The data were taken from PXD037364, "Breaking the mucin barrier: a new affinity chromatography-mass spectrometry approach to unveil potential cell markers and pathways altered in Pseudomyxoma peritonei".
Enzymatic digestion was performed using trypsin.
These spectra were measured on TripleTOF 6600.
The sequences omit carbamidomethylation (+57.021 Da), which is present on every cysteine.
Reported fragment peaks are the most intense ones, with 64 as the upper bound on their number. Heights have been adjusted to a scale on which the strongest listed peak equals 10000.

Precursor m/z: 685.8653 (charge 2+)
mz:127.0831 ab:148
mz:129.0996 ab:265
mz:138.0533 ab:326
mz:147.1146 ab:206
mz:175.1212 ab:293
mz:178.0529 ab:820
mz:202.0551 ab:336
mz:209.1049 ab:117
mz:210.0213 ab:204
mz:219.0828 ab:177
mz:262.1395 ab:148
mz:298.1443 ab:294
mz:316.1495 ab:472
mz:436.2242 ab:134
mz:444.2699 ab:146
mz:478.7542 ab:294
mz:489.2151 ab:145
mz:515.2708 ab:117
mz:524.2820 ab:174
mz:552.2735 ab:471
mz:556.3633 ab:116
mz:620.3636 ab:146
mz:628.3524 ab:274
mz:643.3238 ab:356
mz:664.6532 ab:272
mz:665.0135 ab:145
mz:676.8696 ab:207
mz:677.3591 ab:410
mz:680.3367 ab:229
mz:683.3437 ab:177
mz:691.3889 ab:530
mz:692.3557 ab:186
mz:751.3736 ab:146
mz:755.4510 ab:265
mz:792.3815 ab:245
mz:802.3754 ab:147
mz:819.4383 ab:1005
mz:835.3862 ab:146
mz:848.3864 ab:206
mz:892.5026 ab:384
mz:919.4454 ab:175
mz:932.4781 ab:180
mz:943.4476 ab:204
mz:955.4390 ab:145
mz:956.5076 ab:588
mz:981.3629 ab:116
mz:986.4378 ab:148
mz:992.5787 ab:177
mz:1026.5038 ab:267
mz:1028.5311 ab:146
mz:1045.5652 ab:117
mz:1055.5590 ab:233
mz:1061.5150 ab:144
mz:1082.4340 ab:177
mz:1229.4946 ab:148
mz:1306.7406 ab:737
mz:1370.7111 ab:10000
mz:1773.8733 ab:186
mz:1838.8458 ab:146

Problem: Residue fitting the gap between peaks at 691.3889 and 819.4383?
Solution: The gap amounts to 128.0494; the matching residue is glutamine (Q) at residue mass 128.0586.

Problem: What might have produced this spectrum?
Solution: DSIVHQAGM(+15.99)LKR
Match probability: 99%
Also possible: none

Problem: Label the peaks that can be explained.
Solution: 175.1212 [y_1+], 620.3636 [y_5+], 691.3889 [y_6+], 819.4383 [y_7+], 956.5076 [y_8+], 478.7542 [y_8++], 1055.5590 [y_9+], 628.3524 [y_11++], 316.1495 [b_3+], 552.2735 [b_5+], 680.3367 [b_6+], 751.3736 [b_7+], 955.4390 [b_9+], 755.4510 [y_7-CH4SO+], 298.1443 [b_3-H2O+], 524.2820 [a_5+], 676.8696 [parent-H2O++], 677.3591 [parent-NH3++], 1370.7111 [parent+]

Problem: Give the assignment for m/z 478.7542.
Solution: The identity of the m/z 478.7542 peak is y_8++: the last 8 residues (HQAGMLKR), charge 2+.

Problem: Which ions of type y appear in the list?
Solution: y1, y5, y6, y7, y8, y9 and y11.

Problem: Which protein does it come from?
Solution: Actin-related protein 2/3 complex subunit 2 (ARPC2, O15144, Homo sapiens), residues 107 to 118.

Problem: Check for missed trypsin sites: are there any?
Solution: Yes, 1: after K11.